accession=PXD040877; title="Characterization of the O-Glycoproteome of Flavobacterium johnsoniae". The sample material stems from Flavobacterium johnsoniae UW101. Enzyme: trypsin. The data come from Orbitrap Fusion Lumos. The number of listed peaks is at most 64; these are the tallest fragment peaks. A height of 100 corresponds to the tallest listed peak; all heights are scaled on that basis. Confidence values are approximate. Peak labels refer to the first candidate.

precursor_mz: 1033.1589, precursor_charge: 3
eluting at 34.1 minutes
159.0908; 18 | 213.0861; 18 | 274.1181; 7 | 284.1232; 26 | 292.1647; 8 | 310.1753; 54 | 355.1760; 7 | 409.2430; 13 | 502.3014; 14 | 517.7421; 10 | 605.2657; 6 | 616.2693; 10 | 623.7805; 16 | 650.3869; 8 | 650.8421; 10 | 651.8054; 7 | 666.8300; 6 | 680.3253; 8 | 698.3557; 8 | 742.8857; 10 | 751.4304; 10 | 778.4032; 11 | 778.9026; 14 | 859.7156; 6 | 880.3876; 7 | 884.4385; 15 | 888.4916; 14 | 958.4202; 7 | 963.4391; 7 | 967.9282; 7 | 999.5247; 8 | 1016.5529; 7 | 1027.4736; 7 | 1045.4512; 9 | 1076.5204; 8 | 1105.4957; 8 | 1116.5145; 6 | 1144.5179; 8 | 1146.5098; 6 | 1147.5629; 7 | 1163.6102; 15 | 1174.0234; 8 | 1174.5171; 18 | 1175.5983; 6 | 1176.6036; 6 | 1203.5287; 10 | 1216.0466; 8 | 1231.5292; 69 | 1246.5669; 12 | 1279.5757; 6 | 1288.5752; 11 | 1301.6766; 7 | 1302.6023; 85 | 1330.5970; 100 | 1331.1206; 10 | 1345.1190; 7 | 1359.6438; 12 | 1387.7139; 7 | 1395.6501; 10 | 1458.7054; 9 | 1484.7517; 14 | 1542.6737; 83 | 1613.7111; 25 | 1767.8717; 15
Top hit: none found
Neutral mass: 3096.455 Da